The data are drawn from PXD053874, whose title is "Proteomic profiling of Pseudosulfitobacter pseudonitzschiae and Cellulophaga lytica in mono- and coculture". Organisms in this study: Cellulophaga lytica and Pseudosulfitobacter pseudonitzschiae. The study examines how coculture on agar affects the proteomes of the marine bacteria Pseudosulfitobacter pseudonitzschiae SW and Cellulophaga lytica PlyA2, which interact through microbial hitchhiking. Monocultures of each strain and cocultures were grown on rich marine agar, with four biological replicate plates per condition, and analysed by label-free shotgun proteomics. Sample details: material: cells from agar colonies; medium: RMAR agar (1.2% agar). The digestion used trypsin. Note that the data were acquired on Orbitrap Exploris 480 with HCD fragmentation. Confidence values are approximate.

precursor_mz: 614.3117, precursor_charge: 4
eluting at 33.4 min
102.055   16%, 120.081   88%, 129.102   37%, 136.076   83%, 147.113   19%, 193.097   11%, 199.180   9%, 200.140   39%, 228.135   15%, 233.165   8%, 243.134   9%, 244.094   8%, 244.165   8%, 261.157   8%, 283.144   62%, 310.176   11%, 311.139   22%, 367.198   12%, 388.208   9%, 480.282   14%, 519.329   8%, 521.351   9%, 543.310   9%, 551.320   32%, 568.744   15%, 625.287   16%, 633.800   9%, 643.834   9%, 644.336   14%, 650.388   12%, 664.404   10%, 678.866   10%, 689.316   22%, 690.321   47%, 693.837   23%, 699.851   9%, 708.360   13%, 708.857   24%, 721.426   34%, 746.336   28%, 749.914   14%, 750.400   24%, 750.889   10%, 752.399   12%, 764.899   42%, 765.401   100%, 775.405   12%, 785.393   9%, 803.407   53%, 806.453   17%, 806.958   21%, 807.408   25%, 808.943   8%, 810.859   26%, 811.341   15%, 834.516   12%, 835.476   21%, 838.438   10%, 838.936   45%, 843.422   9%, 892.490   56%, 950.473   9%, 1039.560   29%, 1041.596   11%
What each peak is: y1 +K (147.113); y5 (650.388); y6 +A (721.426); y7 +L (834.516); b10(2+) (568.744); b11(2+) +L (625.287); b12(2+) +Q (689.316); b13(2+) +N (746.336); b14(2+) +E (810.859); y1-H2O (129.102); immonium E (102.055); immonium F (120.081)
Suggested sequence: MSGHTDLHEQLQNELAEFVKK (confidence 90%)
Precursor mass error: +6.8 ppm | From protein: 8-amino-7-oxononanoate synthase (Celly_2722, F0RAH6) | Observed mass: 2453.218 Da | Cleavage: one end was not made by the enzyme | Order taken from the database: M1-Q10, E17-K20